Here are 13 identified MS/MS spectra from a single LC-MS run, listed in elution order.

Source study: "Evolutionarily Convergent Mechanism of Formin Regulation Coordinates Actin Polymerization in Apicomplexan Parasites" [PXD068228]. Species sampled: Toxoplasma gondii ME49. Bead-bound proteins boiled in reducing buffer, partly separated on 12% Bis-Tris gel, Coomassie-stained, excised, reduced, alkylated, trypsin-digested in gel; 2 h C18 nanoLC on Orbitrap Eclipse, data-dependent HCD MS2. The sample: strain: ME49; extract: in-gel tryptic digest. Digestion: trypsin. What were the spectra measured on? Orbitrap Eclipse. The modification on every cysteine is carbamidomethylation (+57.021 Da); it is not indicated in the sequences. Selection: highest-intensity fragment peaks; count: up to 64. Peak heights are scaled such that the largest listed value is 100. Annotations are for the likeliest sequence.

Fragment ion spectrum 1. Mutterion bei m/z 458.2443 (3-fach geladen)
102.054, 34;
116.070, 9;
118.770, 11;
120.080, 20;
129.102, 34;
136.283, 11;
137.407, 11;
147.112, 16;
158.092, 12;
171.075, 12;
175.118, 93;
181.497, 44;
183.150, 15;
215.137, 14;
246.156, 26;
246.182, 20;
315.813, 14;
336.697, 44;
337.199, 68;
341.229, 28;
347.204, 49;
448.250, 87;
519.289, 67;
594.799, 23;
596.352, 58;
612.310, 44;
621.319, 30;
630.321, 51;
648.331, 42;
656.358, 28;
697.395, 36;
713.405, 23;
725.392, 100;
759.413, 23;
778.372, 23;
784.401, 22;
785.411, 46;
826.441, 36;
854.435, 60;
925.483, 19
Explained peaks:
imm E: 102.054
y1-NH3: 158.092
y1: 175.118
y2: 246.156
b3: 341.229
y3: 347.204
y4: 448.250
y5: 519.289
y11++: 594.799
b6: 596.352
y12-H2O++: 621.319
y12++: 630.321
y6: 648.331
a7: 697.395
b7: 725.392
a8: 826.441
b8: 854.435
b9: 925.483
Candidate peptides:
#1 LARPTGEEATTAR	confident
Error: +0.3 ppm | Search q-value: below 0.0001 | Source protein: Transcription factor/nuclear export subunit 2 (TGME49_270930, S8F4P7)

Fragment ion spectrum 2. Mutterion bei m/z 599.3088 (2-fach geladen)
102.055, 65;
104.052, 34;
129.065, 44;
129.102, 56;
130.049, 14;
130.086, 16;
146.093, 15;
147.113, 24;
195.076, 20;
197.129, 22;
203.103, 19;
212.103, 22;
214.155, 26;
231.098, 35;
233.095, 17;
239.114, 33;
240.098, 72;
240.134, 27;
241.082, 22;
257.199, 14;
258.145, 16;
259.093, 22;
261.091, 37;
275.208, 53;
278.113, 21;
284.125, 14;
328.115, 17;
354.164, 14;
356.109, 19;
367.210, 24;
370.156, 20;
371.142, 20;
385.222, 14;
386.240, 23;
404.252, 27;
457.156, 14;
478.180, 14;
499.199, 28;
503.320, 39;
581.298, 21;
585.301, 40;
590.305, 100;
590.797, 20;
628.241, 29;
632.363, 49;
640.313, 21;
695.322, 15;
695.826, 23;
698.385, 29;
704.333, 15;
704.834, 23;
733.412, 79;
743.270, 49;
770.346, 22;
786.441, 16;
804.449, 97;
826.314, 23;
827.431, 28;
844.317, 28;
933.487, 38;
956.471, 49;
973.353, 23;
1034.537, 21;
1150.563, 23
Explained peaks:
imm E: 102.055
y1-H2O: 129.102
y1-NH3: 130.086
y1: 147.113
a2: 214.155
b3-NH3: 354.164
y3-H2O: 367.210
y3: 385.222
y5: 585.301
precursor-H2O++: 590.305
precursor-NH3++: 590.797
y6: 698.385
y7: 827.431
y8: 956.471
Candidate peptides:
#1 QLEEIAEHTK	confident
Error: -0.6 ppm | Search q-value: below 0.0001 | Source protein: L-lactate dehydrogenase (LDH1, A0A125YWC9)
Another precursor seems to contribute: QQMEEDTEATEVEKK [z=3] - y2 275.208, y3 404.252, y4 503.320, y5 632.363, y6 733.412, y7 804.449, y8 933.487, y9 1034.537

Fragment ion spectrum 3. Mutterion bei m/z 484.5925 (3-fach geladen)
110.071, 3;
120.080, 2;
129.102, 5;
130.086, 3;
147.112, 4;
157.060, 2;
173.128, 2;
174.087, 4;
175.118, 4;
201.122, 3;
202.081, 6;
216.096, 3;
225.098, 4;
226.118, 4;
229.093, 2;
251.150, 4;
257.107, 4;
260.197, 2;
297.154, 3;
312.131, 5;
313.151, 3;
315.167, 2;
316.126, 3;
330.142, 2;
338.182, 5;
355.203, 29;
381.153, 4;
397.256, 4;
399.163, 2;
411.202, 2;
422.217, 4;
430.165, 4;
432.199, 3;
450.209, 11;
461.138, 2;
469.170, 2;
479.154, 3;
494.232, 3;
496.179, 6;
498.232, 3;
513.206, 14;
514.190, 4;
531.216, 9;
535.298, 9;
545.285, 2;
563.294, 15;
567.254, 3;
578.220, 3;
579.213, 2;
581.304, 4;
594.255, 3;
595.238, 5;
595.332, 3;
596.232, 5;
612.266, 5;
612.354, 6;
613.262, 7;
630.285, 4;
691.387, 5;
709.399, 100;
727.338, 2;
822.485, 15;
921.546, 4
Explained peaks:
imm H: 110.071
y1-H2O: 129.102
y1-NH3: 130.086
y1: 147.112
TV-CO internal: 173.128
a2: 174.087
TV internal: 201.122
b2: 202.081
NT internal: 216.096
SH internal: 225.098
PQ internal: 226.118
NN internal: 229.093
HL internal: 251.150
y2: 260.197
NTV-H2O internal: 297.154
NNT-H2O internal: 312.131
PQS internal: 313.151
NTV internal: 315.167
b3: 316.126
NNT internal: 330.142
SHL internal: 338.182
y6++: 355.203
y3: 397.256
b4: 430.165
PQSH internal: 450.209
b5-H2O: 513.206
b5-NH3: 514.190
b5: 531.216
PQSHL internal: 563.294
b6-H2O: 612.266
y5: 612.354
b6-NH3: 613.262
b6: 630.285
y6-H2O: 691.387
y6: 709.399
y7: 822.485
y8: 921.546
Candidate peptides:
#1 NSNNTVIPQSHLK	confident
Error: +1.9 ppm | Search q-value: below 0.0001 | Source protein: PDI family protein (TGME49_232410, A0A125YMM3)

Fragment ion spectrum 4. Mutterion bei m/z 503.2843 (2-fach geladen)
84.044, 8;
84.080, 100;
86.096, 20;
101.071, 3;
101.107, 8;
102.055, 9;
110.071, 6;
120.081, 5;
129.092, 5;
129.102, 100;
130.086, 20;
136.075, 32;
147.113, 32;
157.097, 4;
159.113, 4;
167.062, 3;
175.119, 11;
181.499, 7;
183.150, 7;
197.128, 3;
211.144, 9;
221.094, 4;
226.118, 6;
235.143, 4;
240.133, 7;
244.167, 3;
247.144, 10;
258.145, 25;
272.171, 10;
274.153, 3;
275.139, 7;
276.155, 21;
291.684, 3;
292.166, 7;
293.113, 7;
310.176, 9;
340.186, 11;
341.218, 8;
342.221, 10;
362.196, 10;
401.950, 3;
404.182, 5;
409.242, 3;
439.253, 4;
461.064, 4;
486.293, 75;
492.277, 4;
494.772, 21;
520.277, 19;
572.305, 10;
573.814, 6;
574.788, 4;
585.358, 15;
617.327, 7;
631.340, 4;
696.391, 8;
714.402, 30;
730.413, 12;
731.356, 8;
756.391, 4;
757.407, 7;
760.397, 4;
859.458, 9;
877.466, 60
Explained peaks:
imm E-H2O: 84.044
imm K-NH3: 84.080
imm L/I: 86.096
a1: 101.107
imm E: 102.055
y1-H2O: 129.102
y1-NH3: 130.086
imm Y: 136.075
y1: 147.113
PI-CO internal: 183.150
VP internal: 197.128
PI internal: 211.144
y2-H2O: 258.145
b2-H2O: 274.153
b2-NH3: 275.139
y2: 276.155
b2: 292.166
YE internal: 293.113
PIE internal: 340.186
b3-NH3: 404.182
EVPI internal: 439.253
y4: 486.293
precursor-NH3++: 494.772
b4: 520.277
y5: 585.358
b5: 617.327
y6-H2O: 696.391
y6: 714.402
b6: 730.413
b7: 859.458
y7: 877.466
Candidate peptides:
#1 KYEVPIEK	confident
Error: -0.2 ppm | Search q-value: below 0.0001 | Source protein: DNA topoisomerase I (TGME49_234360, S8F040)

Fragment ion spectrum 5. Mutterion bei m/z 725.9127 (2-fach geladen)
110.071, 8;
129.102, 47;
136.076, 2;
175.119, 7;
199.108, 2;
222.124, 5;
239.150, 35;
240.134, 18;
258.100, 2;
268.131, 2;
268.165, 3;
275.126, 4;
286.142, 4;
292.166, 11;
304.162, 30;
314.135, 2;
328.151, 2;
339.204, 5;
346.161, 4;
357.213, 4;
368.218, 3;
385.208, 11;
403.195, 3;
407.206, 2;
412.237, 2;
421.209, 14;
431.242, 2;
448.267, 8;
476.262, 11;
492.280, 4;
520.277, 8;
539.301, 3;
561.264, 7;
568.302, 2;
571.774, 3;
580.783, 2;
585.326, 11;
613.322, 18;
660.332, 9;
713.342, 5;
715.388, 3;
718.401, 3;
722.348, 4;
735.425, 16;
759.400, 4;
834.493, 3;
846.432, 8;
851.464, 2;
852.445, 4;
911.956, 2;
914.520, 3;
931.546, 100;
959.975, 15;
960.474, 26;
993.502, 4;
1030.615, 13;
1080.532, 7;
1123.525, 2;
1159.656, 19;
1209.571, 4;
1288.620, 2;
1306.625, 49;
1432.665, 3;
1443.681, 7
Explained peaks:
imm H: 110.071
imm Y: 136.076
y1: 175.119
b2: 292.166
KEV-H2O internal: 339.204
KEV internal: 357.213
y6++: 368.218
b3-H2O: 403.195
b3: 421.209
a4: 492.280
b4: 520.277
y4: 539.301
y6-NH3: 718.401
y6: 735.425
y7: 834.493
y8-NH3: 914.520
y8: 931.546
y9: 1030.615
y10: 1159.656
Candidate peptides:
#1 YKEVPVPVHVQR	confident
Error: +1.1 ppm | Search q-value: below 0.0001 | Source protein: Alveolin domain containing intermediate filament IMC4 (ALV4, A0A125YPZ0)

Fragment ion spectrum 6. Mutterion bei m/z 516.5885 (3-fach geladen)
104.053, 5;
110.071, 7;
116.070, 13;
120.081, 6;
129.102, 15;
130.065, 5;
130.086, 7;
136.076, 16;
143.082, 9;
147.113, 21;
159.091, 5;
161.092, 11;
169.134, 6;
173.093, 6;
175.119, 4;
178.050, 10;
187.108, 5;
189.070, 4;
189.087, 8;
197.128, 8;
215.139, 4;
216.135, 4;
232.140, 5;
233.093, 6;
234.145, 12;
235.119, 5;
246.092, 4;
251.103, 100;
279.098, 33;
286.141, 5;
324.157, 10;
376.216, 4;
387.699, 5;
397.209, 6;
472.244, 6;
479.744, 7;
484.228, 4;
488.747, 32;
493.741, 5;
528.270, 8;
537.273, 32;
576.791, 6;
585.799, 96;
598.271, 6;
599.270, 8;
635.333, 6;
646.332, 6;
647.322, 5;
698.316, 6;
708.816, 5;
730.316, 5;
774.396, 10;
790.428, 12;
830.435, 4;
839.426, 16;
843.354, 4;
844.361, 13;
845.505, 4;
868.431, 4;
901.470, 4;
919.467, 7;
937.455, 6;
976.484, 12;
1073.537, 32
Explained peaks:
imm H: 110.071
y1-H2O: 129.102
y1-NH3: 130.086
imm Y: 136.076
y1: 147.113
VP-CO internal: 169.134
VP internal: 197.128
y2-H2O: 216.135
y2: 234.145
PH internal: 235.119
a2: 251.103
b2: 279.098
y3: 397.209
y8-H2O++: 479.744
y8++: 488.747
y9-H2O++: 528.270
y9++: 537.273
y10-H2O++: 576.791
y10++: 585.799
y11++: 635.333
PPHSNI internal: 646.332
y7: 839.426
y8: 976.484
y9: 1073.537
Candidate peptides:
#1 DYVPPHSNIQYSK	confident
Error: +1.3 ppm | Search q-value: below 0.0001 | Source protein: Peptidase M16, alpha subunit, putative (TGME49_202680, S8GED8)

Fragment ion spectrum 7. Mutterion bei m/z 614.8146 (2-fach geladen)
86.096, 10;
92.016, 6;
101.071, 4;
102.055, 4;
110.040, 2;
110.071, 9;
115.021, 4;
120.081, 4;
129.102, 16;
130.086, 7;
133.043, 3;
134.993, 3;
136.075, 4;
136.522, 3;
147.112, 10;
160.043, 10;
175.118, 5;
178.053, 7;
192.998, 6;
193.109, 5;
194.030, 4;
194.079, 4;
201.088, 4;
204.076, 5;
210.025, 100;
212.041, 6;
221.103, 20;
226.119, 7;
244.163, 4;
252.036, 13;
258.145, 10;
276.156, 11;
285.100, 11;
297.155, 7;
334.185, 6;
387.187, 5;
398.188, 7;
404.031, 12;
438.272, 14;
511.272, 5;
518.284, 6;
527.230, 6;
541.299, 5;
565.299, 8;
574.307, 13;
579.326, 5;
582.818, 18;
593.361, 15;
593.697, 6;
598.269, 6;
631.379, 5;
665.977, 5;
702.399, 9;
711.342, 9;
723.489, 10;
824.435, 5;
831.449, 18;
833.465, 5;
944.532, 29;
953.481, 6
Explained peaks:
imm L/I: 86.096
imm E: 102.055
imm H: 110.071
y1-H2O: 129.102
y1-NH3: 130.086
y1: 147.112
b2-CH4SO: 221.103
y2-H2O: 258.145
y2: 276.156
b2: 285.100
y3-H2O: 387.187
b3: 398.188
y4: 518.284
b4: 527.230
y9++: 541.299
precursor-CH4SO++: 582.818
b5: 598.269
y6: 702.399
b6: 711.342
b7: 824.435
y7: 831.449
y8: 944.532
b8: 953.481
Candidate peptides:
#1 M[+15.9949]HLEALLEEK	confident
Error: -1.9 ppm | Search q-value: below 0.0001 | Source protein: DnaK family protein (TGME49_226830, S8F106)

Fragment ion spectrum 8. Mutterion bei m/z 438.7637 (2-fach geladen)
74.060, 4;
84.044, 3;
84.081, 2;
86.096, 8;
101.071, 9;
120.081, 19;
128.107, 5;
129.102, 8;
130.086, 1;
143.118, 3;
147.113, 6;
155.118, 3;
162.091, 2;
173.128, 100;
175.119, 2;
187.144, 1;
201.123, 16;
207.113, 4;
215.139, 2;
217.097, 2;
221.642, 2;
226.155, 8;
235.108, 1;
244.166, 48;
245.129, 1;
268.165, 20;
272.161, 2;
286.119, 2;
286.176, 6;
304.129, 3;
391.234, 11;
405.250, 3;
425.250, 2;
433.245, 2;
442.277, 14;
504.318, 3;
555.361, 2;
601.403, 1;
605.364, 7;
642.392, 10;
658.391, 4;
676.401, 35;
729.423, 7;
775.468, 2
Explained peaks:
a1: 74.060
imm K-NH3: 84.081
imm L/I: 86.096
imm F: 120.081
y1-H2O: 129.102
y1-NH3: 130.086
y1: 147.113
a2: 173.128
TL-CO internal: 187.144
b2: 201.123
TL internal: 215.139
y2-H2O: 226.155
y2: 244.166
FP internal: 245.129
ATL-H2O internal: 268.165
b3: 272.161
ATL internal: 286.176
y3: 391.234
ATLF internal: 433.245
y4: 504.318
y5: 605.364
y6-H2O: 658.391
y6: 676.401
y7: 775.468
Candidate peptides:
#1 TVATLFPK	confident
Error: +1.4 ppm | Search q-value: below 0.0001 | Source protein: Nuclear factor NF7 (TGME49_248810, S8ES02)

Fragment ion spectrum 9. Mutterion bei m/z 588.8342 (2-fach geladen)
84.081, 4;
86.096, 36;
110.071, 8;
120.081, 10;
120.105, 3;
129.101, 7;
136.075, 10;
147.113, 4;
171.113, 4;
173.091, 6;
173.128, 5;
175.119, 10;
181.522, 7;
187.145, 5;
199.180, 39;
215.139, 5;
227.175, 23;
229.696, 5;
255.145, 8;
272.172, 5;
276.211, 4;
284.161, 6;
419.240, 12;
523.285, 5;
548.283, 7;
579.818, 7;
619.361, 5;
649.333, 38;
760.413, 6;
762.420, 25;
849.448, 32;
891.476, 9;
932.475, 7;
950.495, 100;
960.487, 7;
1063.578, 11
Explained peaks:
imm L/I: 86.096
imm F: 120.081
y1: 175.119
LT-CO internal: 187.145
a2: 199.180
LT internal: 215.139
b2: 227.175
y2-NH3: 255.145
y2: 272.172
y3: 419.240
y9-H2O++: 523.285
y4: 548.283
y5: 649.333
y6: 762.420
y7: 849.448
y8: 950.495
y9: 1063.578
Candidate peptides:
#1 LLTSLTEFPR	confident
Error: -1.0 ppm | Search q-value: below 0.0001 | Source protein: TFIIS N-terminal domain-containing protein (TGME49_269710, S8EY76)

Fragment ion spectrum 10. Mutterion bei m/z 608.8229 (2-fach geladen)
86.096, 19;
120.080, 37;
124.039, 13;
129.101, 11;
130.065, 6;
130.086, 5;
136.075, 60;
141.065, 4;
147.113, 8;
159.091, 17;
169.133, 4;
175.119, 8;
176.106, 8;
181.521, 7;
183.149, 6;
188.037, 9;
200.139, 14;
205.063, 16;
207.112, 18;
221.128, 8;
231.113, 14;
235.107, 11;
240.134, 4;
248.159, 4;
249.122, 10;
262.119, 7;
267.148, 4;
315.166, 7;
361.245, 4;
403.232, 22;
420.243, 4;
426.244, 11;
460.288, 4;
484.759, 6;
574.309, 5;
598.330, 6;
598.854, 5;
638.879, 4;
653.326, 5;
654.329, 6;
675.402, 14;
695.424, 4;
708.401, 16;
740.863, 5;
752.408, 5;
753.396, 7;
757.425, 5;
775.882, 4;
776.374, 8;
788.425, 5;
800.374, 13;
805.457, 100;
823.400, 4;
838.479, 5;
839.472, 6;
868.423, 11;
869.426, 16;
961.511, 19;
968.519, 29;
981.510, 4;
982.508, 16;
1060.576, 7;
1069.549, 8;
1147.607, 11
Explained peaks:
imm L/I: 86.096
imm F: 120.080
imm Y: 136.075
y1: 175.119
a2: 221.128
b2-H2O: 231.113
b2: 249.122
y7++: 403.232
y4: 460.288
y8++: 484.759
y6: 708.401
y7-NH3: 788.425
y7: 805.457
y8: 968.519
Candidate peptides:
#1 FTYPTFTALR	confident
Error: +2.0 ppm | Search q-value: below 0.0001 | Source protein: Nrap protein (TGME49_207720, S8GKT4)
Another precursor seems to contribute: GM[+15.9949]VFNISVGFSHLTTAK [z=3] - y1 147.113, b2 205.063, y4 420.243, y9 961.511, y10 1060.576, y11 1147.607

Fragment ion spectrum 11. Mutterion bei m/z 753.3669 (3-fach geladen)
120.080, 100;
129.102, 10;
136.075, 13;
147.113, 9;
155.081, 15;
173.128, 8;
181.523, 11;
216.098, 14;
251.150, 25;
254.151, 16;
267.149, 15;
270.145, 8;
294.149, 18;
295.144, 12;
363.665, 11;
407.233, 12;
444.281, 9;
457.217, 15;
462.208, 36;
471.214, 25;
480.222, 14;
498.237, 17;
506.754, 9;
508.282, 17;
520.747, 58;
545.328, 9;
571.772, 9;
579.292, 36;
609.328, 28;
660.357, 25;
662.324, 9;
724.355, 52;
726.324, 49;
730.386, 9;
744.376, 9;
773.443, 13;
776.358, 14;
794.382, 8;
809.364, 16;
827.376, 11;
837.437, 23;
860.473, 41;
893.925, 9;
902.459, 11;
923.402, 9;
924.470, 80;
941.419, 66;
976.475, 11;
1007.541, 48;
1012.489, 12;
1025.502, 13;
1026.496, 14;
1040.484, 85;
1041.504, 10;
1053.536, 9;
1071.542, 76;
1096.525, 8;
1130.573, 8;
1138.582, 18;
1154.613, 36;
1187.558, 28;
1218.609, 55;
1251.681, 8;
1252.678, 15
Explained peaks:
imm F: 120.080
y1-H2O: 129.102
y1: 147.113
TN internal: 216.098
b2: 251.150
FF-CO internal: 267.149
y2: 294.149
FF internal: 295.144
b6++: 363.665
y3: 407.233
y4-CH4SO: 444.281
b4-H2O: 462.208
b8++: 471.214
b4: 480.222
y4: 508.282
b9++: 520.747
y5-CH4SO: 545.328
b5: 579.292
y5: 609.328
y6-CH4SO: 660.357
b6-CH4SO: 662.324
y6: 724.355
b6: 726.324
y7-CH4SO: 773.443
b7-H2O: 809.364
b7: 827.376
y7: 837.437
y8-CH4SO: 860.473
b8-H2O: 923.402
y8: 924.470
b8: 941.419
y9-CH4SO: 1007.541
a9: 1012.489
b9: 1040.484
y9-H2O: 1053.536
y9: 1071.542
y10-CH4SO: 1154.613
b10: 1187.558
y10: 1218.609
Candidate peptides:
#1 LHNDVM[+15.9949]TNVFFSLDTTLM[+15.9949]K	confident
Error: +1.3 ppm | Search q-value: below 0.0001 | Source protein: Rhoptry neck protein RON5 (RON5, S8ERS3)

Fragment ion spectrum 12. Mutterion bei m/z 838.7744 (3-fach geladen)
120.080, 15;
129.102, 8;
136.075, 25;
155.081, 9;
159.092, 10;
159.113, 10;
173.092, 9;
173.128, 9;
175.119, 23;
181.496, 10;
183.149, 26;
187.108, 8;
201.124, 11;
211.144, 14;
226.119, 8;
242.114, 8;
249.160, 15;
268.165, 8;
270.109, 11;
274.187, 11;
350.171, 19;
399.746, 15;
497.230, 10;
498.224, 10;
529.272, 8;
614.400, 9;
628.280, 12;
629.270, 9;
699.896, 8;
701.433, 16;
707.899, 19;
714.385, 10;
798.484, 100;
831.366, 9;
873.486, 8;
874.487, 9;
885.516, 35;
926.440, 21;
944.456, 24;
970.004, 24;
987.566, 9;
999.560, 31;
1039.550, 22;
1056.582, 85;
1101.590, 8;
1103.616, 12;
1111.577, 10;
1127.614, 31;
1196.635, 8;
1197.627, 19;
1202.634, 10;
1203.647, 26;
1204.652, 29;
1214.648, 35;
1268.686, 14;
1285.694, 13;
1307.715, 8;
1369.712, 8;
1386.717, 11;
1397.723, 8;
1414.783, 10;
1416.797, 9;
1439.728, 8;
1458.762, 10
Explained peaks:
a2: 173.092
SL-CO internal: 173.128
y1: 175.119
SL internal: 201.124
PSG internal: 242.114
b3-H2O: 270.109
y2: 274.187
y8++: 399.746
b5-H2O: 497.230
b5-NH3: 498.224
y6: 614.400
b6-H2O: 628.280
y7: 701.433
y8: 798.484
b8: 831.366
y9: 885.516
b9-H2O: 926.440
b9: 944.456
y10: 999.560
y11-NH3: 1039.550
y11: 1056.582
y12: 1127.614
y13-H2O: 1196.635
y13-NH3: 1197.627
y13: 1214.648
y14: 1285.694
y15-NH3: 1369.712
Candidate peptides:
#1 EASLNMANLIATASAGNSPSGGLIVR	confident
Error: +4.2 ppm | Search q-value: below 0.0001 | Source protein: AP2 domain transcription factor AP2X-7 (AP2X7, S8GDK2)

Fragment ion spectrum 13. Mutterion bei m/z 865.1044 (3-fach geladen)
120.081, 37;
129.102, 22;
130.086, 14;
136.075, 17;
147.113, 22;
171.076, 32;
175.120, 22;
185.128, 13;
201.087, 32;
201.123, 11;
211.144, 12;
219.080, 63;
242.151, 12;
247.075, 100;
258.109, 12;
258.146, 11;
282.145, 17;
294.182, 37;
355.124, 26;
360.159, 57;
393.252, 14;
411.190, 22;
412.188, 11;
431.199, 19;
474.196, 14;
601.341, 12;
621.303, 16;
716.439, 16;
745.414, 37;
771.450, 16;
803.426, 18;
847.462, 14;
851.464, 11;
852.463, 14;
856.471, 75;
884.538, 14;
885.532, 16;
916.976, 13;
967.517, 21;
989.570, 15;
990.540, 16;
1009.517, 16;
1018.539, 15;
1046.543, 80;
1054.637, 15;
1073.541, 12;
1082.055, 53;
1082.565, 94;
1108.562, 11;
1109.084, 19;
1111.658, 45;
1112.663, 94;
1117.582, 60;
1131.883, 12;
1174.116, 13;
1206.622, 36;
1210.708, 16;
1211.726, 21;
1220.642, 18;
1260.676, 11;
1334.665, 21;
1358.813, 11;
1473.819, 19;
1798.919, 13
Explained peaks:
imm F: 120.081
y1-H2O: 129.102
y1-NH3: 130.086
y1: 147.113
LA internal: 185.128
PI internal: 211.144
a2: 219.080
IQ internal: 242.151
b2: 247.075
QE internal: 258.109
y2: 294.182
b3: 360.159
y3: 393.252
b4: 431.199
y13++: 745.414
y15++: 852.463
y16++: 916.976
y17++: 967.517
y18-NH3++: 1009.517
y19++: 1046.543
y20-NH3++: 1073.541
y20++: 1082.055
y20++ isotope: 1082.565
y21-H2O++: 1108.562
y21-NH3++: 1109.084
y21++: 1117.582
y22++: 1174.116
y11: 1220.642
Candidate peptides:
#1 DMLAAGTTEVDLRPIQEGMTAVFK	confident
Error: -0.5 ppm | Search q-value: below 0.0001 | Source protein: Ubiquinol cytochrome c oxidoreductase, putative (TGME49_320220, A0A125YZC1)